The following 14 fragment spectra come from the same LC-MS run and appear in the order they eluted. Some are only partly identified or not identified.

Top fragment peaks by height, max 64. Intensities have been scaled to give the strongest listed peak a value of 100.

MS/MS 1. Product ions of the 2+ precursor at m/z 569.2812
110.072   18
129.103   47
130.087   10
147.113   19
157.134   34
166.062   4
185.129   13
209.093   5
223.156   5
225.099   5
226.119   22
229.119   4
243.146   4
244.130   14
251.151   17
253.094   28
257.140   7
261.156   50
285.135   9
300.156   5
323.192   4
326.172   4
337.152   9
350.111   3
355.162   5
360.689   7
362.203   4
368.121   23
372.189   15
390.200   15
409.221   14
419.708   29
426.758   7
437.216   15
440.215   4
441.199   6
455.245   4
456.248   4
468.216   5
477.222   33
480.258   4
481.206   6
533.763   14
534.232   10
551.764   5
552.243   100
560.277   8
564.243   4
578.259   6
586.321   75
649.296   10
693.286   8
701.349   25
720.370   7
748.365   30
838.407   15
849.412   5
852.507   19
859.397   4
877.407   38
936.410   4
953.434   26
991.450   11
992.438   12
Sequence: ALDHDPVENK
Confidence in the match: 0.99
Modified residues: none; Protein match: Pro-epidermal growth factor (EGF, P01133); Neutral mass: 1136.548 Da
Peak assignments:
  147.113 y1
  261.156 y2
  390.200 y3
  586.321 y5
  701.349 y6
  838.407 y7
  419.708 y7++
  953.434 y8
  477.222 y8++
  533.763 y9++
  185.129 b2
  300.156 b3
  437.216 b4
  552.243 b5
  649.296 b6
  748.365 b7
  877.407 b8
  991.450 b9
  129.103 y1-H2O
  130.087 y1-NH3
  243.146 y2-H2O
  244.130 y2-NH3
  372.189 y3-H2O
  936.410 y8-NH3
  468.216 y8-H2O++
  534.232 b5-H2O
  859.397 b8-H2O
  157.134 a2
  409.221 a4
  720.370 a7
  849.412 a8
  560.277 precursor-H2O++
  225.099 internal DH-CO
  229.119 internal LD
  253.094 internal DH
  326.172 internal PVE
  368.121 internal DHD
  440.215 internal PVEN
  441.199 internal DPVE
  481.206 internal LDHD
  110.072 Imm-H

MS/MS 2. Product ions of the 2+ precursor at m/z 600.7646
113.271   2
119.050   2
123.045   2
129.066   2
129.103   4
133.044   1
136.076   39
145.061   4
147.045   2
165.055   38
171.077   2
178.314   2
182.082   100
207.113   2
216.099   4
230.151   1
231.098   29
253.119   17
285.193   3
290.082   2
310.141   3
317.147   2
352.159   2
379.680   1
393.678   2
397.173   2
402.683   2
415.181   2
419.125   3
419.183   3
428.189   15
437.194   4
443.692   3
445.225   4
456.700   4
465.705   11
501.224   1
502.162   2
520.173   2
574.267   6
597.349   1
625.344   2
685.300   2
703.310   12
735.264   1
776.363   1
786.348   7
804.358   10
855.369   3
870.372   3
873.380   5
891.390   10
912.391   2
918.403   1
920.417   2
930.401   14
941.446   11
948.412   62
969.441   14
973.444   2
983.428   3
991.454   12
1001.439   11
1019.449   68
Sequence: KGVC[+57.0215]EETSGAY
Confidence in the match: 0.99
Modified residues: carbamidomethylation on C4; Protein match: Protein AMBP (AMBP, P02760); Neutral mass: 1199.515 Da
Peak assignments:
  182.082 y1
  253.119 y2
  310.141 y3
  397.173 y4
  285.193 b3
  445.225 b4
  574.267 b5
  703.310 b6
  352.159 b6++
  804.358 b7
  402.683 b7++
  891.390 b8
  948.412 b9
  1019.449 b10
  685.300 b6-H2O
  786.348 b7-H2O
  393.678 b7-H2O++
  873.380 b8-H2O
  437.194 b8-H2O++
  930.401 b9-H2O
  465.705 b9-H2O++
  1001.439 b10-H2O
  501.224 b10-H2O++
  776.363 a7
  920.417 a9
  991.454 a10
  129.066 internal GA
  145.061 internal SG
  216.099 internal SGA
  231.098 internal ET
  290.082 internal C[+57.0215]E
  317.147 internal TSGA
  419.125 internal C[+57.0215]EE
  520.173 internal C[+57.0215]EET
  133.044 Imm-C(cam)
  136.076 Imm-Y

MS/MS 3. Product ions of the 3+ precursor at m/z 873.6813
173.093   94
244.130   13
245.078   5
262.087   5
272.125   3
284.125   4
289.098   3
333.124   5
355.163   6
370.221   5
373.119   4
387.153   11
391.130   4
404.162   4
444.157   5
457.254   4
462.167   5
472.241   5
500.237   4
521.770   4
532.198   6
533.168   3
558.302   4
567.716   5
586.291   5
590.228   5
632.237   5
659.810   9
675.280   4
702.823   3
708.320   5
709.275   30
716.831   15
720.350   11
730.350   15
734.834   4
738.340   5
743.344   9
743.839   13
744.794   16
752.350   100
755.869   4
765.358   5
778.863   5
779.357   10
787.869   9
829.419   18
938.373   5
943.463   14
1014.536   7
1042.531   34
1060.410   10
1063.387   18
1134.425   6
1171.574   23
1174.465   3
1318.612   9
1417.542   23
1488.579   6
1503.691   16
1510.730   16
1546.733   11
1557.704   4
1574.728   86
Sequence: AAEDIDEC[+57.0215]QVAPGEAPTC[+57.0215]DHHC[+57.0215]H
Confidence in the match: 0.90
Modified residues: carbamidomethylation on C8, carbamidomethylation on C18 and carbamidomethylation on C22; Protein match: Mannan-binding lectin serine protease 2 (MASP2, O00187); Neutral mass: 2618.022 Da
Peak assignments:
  590.228 y4
  1063.387 y8
  532.198 y8++
  1134.425 y9
  567.716 y9++
  632.237 y10++
  1417.542 y12
  709.275 y12++
  1488.579 y13
  744.794 y13++
  938.373 y16++
  1060.410 y18++
  1174.465 y20++
  272.125 b3
  387.153 b4
  500.237 b5
  244.130 a3
  472.241 a5
  284.125 internal PGE
  355.163 internal APGE
  533.168 internal DEC[+57.0215]Q

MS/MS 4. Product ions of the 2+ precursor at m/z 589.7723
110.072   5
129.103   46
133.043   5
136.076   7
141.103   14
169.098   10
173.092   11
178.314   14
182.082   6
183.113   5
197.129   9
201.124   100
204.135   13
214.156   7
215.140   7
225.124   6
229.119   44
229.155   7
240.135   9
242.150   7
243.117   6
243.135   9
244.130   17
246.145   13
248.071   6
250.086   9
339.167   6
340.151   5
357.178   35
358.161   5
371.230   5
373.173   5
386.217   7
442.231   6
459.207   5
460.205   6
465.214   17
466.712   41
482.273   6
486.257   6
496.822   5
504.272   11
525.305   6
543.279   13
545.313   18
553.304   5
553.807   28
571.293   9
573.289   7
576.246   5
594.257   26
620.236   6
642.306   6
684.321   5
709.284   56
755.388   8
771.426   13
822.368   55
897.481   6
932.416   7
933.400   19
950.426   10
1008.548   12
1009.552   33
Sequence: DLQLDEKSC[+57.0215]A
Confidence in the match: 0.99
Modified residues: carbamidomethylation on C9; Protein match: Pro-epidermal growth factor (EGF, P01133); Neutral mass: 1177.530 Da
Peak assignments:
  250.086 y2
  465.214 y4
  594.257 y5
  709.284 y6
  822.368 y7
  950.426 y8
  229.119 b2
  357.178 b3
  576.246 y5-H2O
  932.416 y8-H2O
  933.400 y8-NH3
  466.712 y8-H2O++
  339.167 b3-H2O
  340.151 b3-NH3
  201.124 a2
  214.156 internal LQ-CO
  242.150 internal LQ
  248.071 internal SC[+57.0215]
  358.161 internal LDE
  373.173 internal DEK
  460.205 internal DEKS
  486.257 internal LDEK
  133.043 Imm-C(cam)

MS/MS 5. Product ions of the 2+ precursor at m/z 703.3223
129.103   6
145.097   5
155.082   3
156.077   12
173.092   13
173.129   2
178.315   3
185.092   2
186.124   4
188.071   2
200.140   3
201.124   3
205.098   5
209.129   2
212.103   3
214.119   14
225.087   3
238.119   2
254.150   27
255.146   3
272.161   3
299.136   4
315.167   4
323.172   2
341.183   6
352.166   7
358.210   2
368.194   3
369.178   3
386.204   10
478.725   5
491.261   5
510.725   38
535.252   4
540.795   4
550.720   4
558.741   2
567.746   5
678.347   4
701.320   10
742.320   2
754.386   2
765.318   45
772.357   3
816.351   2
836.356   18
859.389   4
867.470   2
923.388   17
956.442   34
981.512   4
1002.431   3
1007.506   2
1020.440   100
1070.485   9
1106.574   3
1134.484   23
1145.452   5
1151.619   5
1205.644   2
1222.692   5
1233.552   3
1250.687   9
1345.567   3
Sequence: ATVNPSAPRC[+57.0215]M[+15.9949]W
Confidence in the match: 0.98
Modified residues: carbamidomethylation on C10 and oxidation on M11; Protein match: Monocyte differentiation antigen CD14 (CD14, P08571); Neutral mass: 1404.630 Da
Peak assignments:
  205.098 y1
  765.318 y5
  836.356 y6
  923.388 y7
  1020.440 y8
  510.725 y8++
  1134.484 y9
  567.746 y9++
  1233.552 y10
  173.092 b2
  272.161 b3
  386.204 b4
  701.320 y5-CH4SO
  772.357 y6-CH4SO
  859.389 y7-CH4SO
  956.442 y8-CH4SO
  1002.431 y8-H2O
  478.725 y8-CH4SO++
  1070.485 y9-CH4SO
  558.741 y9-H2O++
  155.082 b2-H2O
  254.150 b3-H2O
  368.194 b4-H2O
  369.178 b4-NH3
  145.097 a2
  358.210 a4
  173.129 internal TV-CO
  185.092 internal PS
  186.124 internal VN-CO
  201.124 internal TV
  212.103 internal NP
  214.119 internal VN
  299.136 internal NPS
  315.167 internal TVN

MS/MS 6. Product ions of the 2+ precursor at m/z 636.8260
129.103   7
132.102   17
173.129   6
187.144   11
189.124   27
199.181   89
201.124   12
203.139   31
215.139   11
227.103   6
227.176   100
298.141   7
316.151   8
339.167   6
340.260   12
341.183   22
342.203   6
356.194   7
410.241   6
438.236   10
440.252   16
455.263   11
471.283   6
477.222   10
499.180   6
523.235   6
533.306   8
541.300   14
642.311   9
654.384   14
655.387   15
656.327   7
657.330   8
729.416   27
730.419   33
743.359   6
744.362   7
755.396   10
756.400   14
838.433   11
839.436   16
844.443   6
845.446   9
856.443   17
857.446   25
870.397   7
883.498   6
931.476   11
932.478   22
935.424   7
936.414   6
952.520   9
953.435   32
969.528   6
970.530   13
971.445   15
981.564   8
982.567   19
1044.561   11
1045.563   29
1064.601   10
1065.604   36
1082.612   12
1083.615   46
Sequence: QGGLVGNDETVAL
Confidence in the match: 0.90
Modified residues: none; Neutral mass: 1271.637 Da
Peak assignments:
  132.102 y1
  203.139 y2
  356.194 b4
  455.263 b5
  870.397 b9
  971.445 b10
  743.359 y7-H2O
  339.167 b4-NH3
  438.236 b5-NH3
  953.435 b10-H2O

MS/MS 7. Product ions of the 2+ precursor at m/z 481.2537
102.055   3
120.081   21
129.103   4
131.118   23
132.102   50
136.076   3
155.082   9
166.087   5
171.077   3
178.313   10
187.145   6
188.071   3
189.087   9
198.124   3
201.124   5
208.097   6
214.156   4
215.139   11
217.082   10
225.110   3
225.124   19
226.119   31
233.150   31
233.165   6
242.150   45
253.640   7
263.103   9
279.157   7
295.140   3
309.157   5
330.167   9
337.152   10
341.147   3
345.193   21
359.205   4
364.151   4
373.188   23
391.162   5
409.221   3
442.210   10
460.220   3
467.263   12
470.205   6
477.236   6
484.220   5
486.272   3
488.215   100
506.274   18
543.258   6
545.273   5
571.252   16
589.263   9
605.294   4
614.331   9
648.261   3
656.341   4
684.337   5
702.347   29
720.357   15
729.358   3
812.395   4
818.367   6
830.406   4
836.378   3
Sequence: IQPGAFDTL
Confidence in the match: 0.99
Modified residues: none; Protein match: Vasorin (VASN, Q6EMK4); Neutral mass: 960.493 Da
Peak assignments:
  132.102 y1
  233.150 y2
  720.357 y7
  242.150 b2
  467.263 b5
  614.331 b6
  729.358 b7
  830.406 b8
  215.139 y2-H2O
  330.167 y3-H2O
  477.236 y4-H2O
  605.294 y6-H2O
  702.347 y7-H2O
  225.124 b2-NH3
  812.395 b8-H2O
  214.156 a2
  226.119 internal PGA
  364.151 internal FDT
  373.188 internal PGAF
  391.162 internal GAFD
  488.215 internal PGAFD
  589.263 internal PGAFDT
  120.081 Imm-F

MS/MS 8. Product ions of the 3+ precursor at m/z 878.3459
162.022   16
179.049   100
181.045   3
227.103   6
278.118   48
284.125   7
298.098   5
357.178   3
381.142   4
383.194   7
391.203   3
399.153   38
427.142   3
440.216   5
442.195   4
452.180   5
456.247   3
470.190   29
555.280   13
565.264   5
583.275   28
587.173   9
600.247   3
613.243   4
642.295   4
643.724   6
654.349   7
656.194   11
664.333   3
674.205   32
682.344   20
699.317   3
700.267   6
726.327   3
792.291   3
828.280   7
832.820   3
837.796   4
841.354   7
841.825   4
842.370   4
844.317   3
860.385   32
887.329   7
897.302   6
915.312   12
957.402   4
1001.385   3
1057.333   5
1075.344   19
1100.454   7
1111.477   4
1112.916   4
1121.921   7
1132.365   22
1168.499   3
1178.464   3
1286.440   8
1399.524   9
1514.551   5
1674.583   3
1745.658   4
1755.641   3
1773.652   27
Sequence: HC[+57.0215]EC[+57.0215]SPGSC[+57.0215]GPGLDC[+57.0215]VPEGDALVC[+57.0215]
Confidence in the match: 0.99
Modified residues: carbamidomethylation on C2, carbamidomethylation on C4, carbamidomethylation on C9, carbamidomethylation on C15 and carbamidomethylation on C24; Protein match: Uromodulin (UMOD, P07911); Neutral mass: 2632.016 Da
Peak assignments:
  179.049 y1
  278.118 y2
  391.203 y3
  860.385 y8
  298.098 b2
  427.142 b3
  587.173 b4
  674.205 b5
  828.280 b7
  915.312 b8
  1075.344 b9
  1132.365 b10
  1286.440 b12
  643.724 b12++
  1399.524 b13
  700.267 b13++
  1514.551 b14
  1674.583 b15
  837.796 b15++
  1773.652 b16
  887.329 b16++
  1121.921 b21++
  1178.464 b22++
  842.370 y8-H2O
  656.194 b5-H2O
  897.302 b8-H2O
  1057.333 b9-H2O
  1755.641 b16-H2O
  1112.916 b21-H2O++
  1745.658 a16
  227.103 internal PE
  284.125 internal PEG
  357.178 internal GDAL
  383.194 internal PGLD
  399.153 internal PEGD
  470.190 internal PEGDA
  583.275 internal PEGDAL
  642.295 internal PGLDC[+57.0215]V

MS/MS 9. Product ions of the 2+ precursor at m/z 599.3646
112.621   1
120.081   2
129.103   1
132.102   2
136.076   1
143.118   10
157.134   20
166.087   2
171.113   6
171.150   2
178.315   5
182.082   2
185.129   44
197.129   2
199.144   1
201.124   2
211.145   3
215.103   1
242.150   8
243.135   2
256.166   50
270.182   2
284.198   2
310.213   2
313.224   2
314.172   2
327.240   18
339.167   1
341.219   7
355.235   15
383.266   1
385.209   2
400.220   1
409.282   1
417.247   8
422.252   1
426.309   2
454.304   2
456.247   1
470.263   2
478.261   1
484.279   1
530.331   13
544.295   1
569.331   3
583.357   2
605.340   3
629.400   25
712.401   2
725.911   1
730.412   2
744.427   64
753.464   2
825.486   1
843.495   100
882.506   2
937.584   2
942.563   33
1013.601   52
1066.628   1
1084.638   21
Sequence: IAAVVDVIREL
Confidence in the match: 0.99
Modified residues: none; Protein match: Prolactin-inducible protein (PIP, P12273); Neutral mass: 1196.715 Da
Peak assignments:
  132.102 y1
  417.247 y3
  530.331 y4
  629.400 y5
  744.427 y6
  843.495 y7
  422.252 y7++
  942.563 y8
  1013.601 y9
  1084.638 y10
  185.129 b2
  256.166 b3
  355.235 b4
  454.304 b5
  569.331 b6
  937.584 b9
  1066.628 b10
  243.135 y2-H2O
  400.220 y3-NH3
  825.486 y7-H2O
  157.134 a2
  327.240 a4
  426.309 a5
  143.118 internal AV-CO
  171.113 internal AV
  171.150 internal VV-CO
  199.144 internal VV
  215.103 internal VD
  242.150 internal AAV
  270.182 internal AVV
  314.172 internal VVD
  341.219 internal AAVV
  385.209 internal AVVD

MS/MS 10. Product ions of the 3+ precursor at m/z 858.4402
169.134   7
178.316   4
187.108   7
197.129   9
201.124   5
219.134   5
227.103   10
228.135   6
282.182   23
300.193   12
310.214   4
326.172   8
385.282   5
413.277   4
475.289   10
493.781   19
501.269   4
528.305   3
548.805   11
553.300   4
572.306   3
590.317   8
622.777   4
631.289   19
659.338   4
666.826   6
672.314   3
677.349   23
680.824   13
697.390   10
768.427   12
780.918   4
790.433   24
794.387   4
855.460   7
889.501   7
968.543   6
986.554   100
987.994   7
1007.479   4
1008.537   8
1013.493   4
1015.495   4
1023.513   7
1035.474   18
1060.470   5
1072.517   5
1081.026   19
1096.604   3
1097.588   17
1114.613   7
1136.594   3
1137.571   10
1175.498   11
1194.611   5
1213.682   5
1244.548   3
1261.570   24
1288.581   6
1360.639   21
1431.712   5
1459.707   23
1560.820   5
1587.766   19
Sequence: VSLLDANDNAPEVVQPVLSDGKASL, carrying a sodium ion in place of a proton (+21.982 Da) at an undetermined site
Confidence in the match: 0.90
Protein match: Protocadherin-12 (PCDH12, Q9NPG4); Neutral mass: 2572.299 Da
Peak assignments:
  219.134 y2
  475.289 y5
  590.317 y6
  677.349 y7
  790.433 y8
  889.501 y9
  986.554 y10
  493.781 y10++
  1114.613 y11
  1213.682 y12
  1560.820 y15
  780.918 y15++
  987.994 y19++
  1023.513 y20++
  1081.026 y21++
  1137.571 y22++
  187.108 b2
  300.193 b3
  413.277 b4
  528.305 b5
  1013.493 b10
  1261.570 b12
  1360.639 b13
  1459.707 b14
  1587.766 b15
  201.124 y2-H2O
  572.306 y6-H2O
  659.338 y7-H2O
  968.543 y10-H2O
  1096.604 y11-H2O
  1097.588 y11-NH3
  548.805 y11-H2O++
  1072.517 y21-NH3++
  282.182 b3-H2O
  1244.548 b12-NH3
  385.282 a4
  1431.712 a14
  169.134 internal PV-CO
  197.129 internal PV
  228.135 internal VQ
  310.214 internal PVL

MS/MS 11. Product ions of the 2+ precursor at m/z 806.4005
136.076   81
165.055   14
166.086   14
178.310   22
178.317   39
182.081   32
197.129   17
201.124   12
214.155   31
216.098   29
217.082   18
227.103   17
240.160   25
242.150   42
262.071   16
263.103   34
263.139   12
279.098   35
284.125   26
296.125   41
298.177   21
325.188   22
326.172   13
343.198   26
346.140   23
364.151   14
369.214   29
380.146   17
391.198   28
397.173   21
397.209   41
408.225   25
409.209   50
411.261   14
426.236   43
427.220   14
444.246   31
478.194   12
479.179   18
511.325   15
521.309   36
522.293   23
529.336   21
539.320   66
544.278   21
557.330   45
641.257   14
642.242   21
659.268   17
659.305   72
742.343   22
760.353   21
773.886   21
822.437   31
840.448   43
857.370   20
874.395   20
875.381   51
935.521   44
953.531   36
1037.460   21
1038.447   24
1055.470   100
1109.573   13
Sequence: QLTTLPEGIFDTNY
Confidence in the match: 0.99
Modified residues: none; Protein match: Carboxypeptidase N subunit 2 (CPN2, P22792); Neutral mass: 1610.786 Da
Peak assignments:
  182.081 y1
  296.125 y2
  397.173 y3
  659.268 y5
  1055.470 y9
  242.150 b2
  343.198 b3
  444.246 b4
  557.330 b5
  840.448 b8
  953.531 b9
  279.098 y2-NH3
  380.146 y3-NH3
  641.257 y5-H2O
  642.242 y5-NH3
  1037.460 y9-H2O
  1038.447 y9-NH3
  325.188 b3-H2O
  326.172 b3-NH3
  426.236 b4-H2O
  427.220 b4-NH3
  539.320 b5-H2O
  822.437 b8-H2O
  935.521 b9-H2O
  214.155 a2
  529.336 a5
  216.098 internal TN
  217.082 internal DT
  227.103 internal PE
  263.103 internal FD
  284.125 internal PEG
  346.140 internal FDT-H2O
  364.151 internal FDT
  397.209 internal LPEG
  478.194 internal FDTN
  544.278 internal PEGIF
  659.305 internal PEGIFD
  136.076 Imm-Y

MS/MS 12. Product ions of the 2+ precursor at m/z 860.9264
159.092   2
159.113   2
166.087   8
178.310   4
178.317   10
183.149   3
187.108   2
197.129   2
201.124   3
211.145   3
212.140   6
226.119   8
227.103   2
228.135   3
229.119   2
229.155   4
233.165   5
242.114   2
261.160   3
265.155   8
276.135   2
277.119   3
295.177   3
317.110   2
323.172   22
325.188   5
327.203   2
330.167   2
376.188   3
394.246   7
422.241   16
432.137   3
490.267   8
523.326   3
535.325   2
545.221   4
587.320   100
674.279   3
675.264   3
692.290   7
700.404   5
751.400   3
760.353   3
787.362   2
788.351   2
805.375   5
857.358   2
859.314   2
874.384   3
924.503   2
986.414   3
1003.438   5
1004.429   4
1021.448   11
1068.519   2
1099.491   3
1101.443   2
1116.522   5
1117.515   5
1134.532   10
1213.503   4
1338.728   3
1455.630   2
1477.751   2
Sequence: FLDSN[+0.9840]NISELPPQVF
Confidence in the match: 0.50
Runners-up: FLDSNN[+0.9840]ISELPPQVF - 0.45
Protein match: Carboxypeptidase N subunit 2 (CPN2, P22792); Neutral mass: 1719.838 Da
Peak assignments, assuming the first:
  166.087 y1
  265.155 y2
  490.267 y4
  587.320 y5
  700.404 y6
  261.160 b2
  376.188 b3
  692.290 b6
  805.375 b7
  1021.448 b9
  1134.532 b10
  674.279 b6-H2O
  675.264 b6-NH3
  787.362 b7-H2O
  788.351 b7-NH3
  1003.438 b9-H2O
  1004.429 b9-NH3
  1116.522 b10-H2O
  1117.515 b10-NH3
  233.165 a2
  183.149 internal LP-CO
  201.124 internal IS
  211.145 internal LP
  226.119 internal PQ
  228.135 internal NI
  229.119 internal LD
  317.110 internal SN[+0.9840]N
  323.172 internal PPQ
  325.188 internal PQV
  330.167 internal ISE
  422.241 internal PPQV
  432.137 internal DSN[+0.9840]N

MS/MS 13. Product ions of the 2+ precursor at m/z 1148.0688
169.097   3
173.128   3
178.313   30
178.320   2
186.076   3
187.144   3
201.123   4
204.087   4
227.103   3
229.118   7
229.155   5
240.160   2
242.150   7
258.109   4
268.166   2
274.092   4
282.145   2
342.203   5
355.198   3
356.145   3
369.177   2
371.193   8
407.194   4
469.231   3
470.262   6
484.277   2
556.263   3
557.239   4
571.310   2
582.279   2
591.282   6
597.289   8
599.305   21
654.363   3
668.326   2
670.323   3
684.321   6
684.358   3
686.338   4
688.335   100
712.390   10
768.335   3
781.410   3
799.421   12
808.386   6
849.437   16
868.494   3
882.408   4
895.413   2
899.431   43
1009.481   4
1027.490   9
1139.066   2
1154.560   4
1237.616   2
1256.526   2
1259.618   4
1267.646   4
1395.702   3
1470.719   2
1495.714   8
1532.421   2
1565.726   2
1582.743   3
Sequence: DILQEISPEEIQPNPPSSGML as its M+1 isotope
Confidence in the match: 0.99
Modified residues: none; Protein match: Beta-galactoside alpha-2,6-sialyltransferase 1 (ST6GAL1, P15907); Neutral mass: 2294.123 Da (M+1 peak)
Peak assignments:
  407.194 y4
  591.282 y6
  688.335 y7
  899.431 y9
  1027.490 y10
  1495.714 y14
  1582.743 y15
  229.118 b2
  342.203 b3
  470.262 b4
  599.305 b5
  712.390 b6
  799.421 b7
  1154.560 b10
  1267.646 b11
  1395.702 b12
  670.323 y7-H2O
  882.408 y9-NH3
  1009.481 y10-H2O
  1565.726 y15-NH3
  582.279 b5-NH3
  781.410 b7-H2O
  201.123 a2
  571.310 a5
  227.103 internal PE
  242.150 internal LQ
  258.109 internal QE
  282.145 internal PPS
  356.145 internal PEE
  369.177 internal PPSS
  371.193 internal LQE
  469.231 internal PEEI
  484.277 internal ILQE
  557.239 internal PPSSGM
  597.289 internal PEEIQ

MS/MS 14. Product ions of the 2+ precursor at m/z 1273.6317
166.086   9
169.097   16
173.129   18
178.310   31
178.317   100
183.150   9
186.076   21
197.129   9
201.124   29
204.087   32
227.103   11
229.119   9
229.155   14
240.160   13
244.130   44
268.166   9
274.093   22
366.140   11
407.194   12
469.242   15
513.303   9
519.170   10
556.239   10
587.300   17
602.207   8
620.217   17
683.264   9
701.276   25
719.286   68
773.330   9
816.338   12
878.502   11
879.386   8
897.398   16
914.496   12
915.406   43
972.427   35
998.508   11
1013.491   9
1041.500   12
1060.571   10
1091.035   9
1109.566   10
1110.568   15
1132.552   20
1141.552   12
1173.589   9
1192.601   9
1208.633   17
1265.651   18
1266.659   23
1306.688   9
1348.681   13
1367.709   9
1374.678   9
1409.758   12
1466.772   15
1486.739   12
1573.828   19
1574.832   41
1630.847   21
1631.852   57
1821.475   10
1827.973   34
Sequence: VTDGGSSDPVGPPMQELKDLGVTVF as its M+1 isotope
Confidence in the match: 0.75
Runners-up: VTDGGSSDPVGPPMQ[+0.9840]ELKDLGVTVF - 0.10
Protein match: von Willebrand factor A domain-containing protein 1 (VWA1, Q6PCB0); Neutral mass: 2545.249 Da (M+1 peak)
Peak assignments, assuming the first:
  166.086 y1
  878.502 y8
  1573.828 y14
  1630.847 y15
  201.124 b2
  719.286 b8
  816.338 b9
  915.406 b10
  972.427 b11
  701.276 b8-H2O
  897.398 b10-H2O
  1132.552 b23-NH3++
  173.129 a2
  1574.832 y14 M+1
  1631.852 y15 M+1

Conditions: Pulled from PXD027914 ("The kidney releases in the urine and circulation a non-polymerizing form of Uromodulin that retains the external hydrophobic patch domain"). The specimen is from Homo sapiens. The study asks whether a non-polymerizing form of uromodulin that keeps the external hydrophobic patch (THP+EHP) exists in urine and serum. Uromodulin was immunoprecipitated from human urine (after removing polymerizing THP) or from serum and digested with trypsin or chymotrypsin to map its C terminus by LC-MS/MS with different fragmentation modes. Experimental condition: method: Orbitrap Fusion Lumos, chymotrypsin digest, EThcD. The sample was digested using chymotrypsin. Fragmentation | HCD.